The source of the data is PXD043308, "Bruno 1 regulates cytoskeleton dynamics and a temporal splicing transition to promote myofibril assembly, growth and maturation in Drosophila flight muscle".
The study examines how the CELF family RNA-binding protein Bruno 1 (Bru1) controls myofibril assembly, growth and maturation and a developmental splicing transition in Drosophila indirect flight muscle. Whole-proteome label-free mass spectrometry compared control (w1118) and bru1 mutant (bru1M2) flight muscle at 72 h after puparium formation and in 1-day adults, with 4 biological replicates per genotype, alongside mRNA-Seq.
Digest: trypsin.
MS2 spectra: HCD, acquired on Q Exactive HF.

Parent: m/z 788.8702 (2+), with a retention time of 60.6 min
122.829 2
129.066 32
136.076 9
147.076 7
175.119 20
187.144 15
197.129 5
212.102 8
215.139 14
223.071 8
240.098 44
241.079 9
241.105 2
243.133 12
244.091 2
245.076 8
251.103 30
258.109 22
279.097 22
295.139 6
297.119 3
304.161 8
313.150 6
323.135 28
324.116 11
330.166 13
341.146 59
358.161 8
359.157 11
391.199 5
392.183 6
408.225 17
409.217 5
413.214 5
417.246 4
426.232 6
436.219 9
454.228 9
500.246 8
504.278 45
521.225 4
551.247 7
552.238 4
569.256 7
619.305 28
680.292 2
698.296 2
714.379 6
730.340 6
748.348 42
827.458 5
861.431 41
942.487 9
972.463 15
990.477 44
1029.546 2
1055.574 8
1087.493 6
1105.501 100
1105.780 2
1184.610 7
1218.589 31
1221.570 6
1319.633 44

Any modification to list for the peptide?
Nope.

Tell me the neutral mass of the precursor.
Taking the proton mass 1.00728 off the m/z and then multiplying by 2 gives 1575.726 Da.

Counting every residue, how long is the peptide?
Residue count: 13.

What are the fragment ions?
175.119 = y1; 304.161 = y2; 417.246 = y3; 504.278 = y4; 619.305 = y5; 748.348 = y6; 861.431 = y7; 990.477 = y8; 1105.501 = y9; 1218.589 = y10; 1319.633 = y11; 258.109 = b2; 359.157 = b3; 730.340 = y6-H2O; 972.463 = y8-H2O; 1087.493 = y9-H2O; 240.098 = b2-H2O; 341.146 = b3-H2O; 454.228 = b4-H2O; 569.256 = b5-H2O; 698.296 = b6-H2O; 187.144 = int. TL-CO; 197.129 = int. TL-H2O; 215.139 = int. TL; 243.133 = int. EL; 245.076 = int. DE; 330.166 = int. TLD; 358.161 = int. LDE

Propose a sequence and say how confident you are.
EQTLDELEDSLER
Certainty: 99%

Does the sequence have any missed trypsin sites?
Missed sites: 0.